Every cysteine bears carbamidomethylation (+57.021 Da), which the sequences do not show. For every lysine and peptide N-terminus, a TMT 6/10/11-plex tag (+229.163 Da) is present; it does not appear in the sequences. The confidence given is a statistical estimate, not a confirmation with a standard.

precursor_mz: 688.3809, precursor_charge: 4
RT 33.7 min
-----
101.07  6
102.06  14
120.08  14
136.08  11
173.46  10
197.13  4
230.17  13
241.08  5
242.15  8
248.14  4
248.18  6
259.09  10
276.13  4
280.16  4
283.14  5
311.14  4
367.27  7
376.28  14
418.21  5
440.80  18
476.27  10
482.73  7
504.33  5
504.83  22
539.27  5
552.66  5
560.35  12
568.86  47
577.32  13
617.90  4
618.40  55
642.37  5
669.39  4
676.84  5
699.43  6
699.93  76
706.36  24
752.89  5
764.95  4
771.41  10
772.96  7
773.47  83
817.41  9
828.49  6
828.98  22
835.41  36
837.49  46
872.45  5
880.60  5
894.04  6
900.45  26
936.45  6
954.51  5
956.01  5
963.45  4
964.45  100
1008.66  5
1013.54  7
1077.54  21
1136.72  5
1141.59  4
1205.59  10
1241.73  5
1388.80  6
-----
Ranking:
#1 M(+15.99)VTEEEIQFYVQQFKK (confidence 99%)
Molecular formula: C118[13C]12H203N24[15N]3O35S | Monoisotopic mass: 2749.4969 Da | Error: -0.9 ppm | Bonds covered: 14 of 15 | Source protein: Bifunctional epoxide hydrolase 2 (EPHX2, P34913) | Taxon: Homo sapiens
Interpreted peaks: 964.45 b6; 773.47 y8 2+; 699.93 y7 2+; 618.40 y6 2+; 568.86 y5 2+; 837.49 y9 2+; 835.41 b5; 900.45 b6-CH4SO; 706.36 b4; 828.98 y9-NH3 2+; 504.83 y4 2+; 1077.54 b7; 440.80 y3 2+; 102.06 Imm-E; 120.08 Imm-F; 376.28 y1; 230.17 cleaved tag; 577.32 b3; 560.35 y5-NH3 2+; 136.08 Imm-Y; 476.27 b2; 771.41 b5-CH4SO; 259.09 int. EE; 1205.59 b8; 242.15 int. IQ; 1013.54 b7-CH4SO; 367.27 y2 2+; 894.04 y10 2+; 101.07 Imm-Q; 936.45 a6; 241.08 int. EE-H2O; 880.60 y3; 1008.66 y4; 283.14 int. FY-CO; 1136.72 y5; 642.37 b4-CH4SO; 1141.59 b8-CH4SO; 311.14 int. FY; 764.95 y8-NH3 2+; 248.14 int. QF-CO; 276.13 int. QF

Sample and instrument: Taxon: Homo sapiens. The study asks why semen from a short ejaculatory abstinence gives better sperm quality and IVF outcomes. Normal men gave a semen sample after 3–7 days of abstinence and a second one after 1–3 hours, and sperm proteomes and protein lysine modifications were compared between the two abstinence periods. Sample details: material: sperm from semen; clinical group: normal. Protein digestion was performed with trypsin. Fragment spectra were generated by HCD and measured on Orbitrap Fusion.